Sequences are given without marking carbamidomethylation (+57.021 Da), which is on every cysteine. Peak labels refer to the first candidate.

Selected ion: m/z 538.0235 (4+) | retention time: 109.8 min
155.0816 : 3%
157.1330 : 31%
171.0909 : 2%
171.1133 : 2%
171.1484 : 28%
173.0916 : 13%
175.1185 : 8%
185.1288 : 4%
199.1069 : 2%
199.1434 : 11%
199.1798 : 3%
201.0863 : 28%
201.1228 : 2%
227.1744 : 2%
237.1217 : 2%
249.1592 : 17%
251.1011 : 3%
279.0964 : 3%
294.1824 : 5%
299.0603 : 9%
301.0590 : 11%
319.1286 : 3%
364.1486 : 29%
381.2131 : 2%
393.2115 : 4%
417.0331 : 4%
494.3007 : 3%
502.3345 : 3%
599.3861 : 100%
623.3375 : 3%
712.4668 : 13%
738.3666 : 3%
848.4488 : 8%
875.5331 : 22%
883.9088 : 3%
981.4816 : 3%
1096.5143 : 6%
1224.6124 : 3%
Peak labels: a2 (171.1484), b2 (199.1434), y2 (294.1824), y3 (381.2131), y4 (494.3007), y5 (623.3375), y6 (738.3666), y14²⁺ (883.9088), y8 (981.4816), y9 (1096.5143), y10 (1224.6124)
Assignment: VVAIYDYTKDKDDELSFK
Match confidence: 99%
Modified residues: none; Calculated monoisotopic mass: 2148.0627 Da; Precursor mass error: +1.0 ppm; Matched intensity: 18%; Bond coverage: 10 of 17; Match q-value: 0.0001; Order taken from the database: A3-I4, Y5-T8, K11-D12, F17-K18

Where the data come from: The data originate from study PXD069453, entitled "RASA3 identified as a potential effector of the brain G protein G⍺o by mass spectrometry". Sample origin: Mus musculus. The sample was digested using trypsin. The instrument was Q Exactive Plus.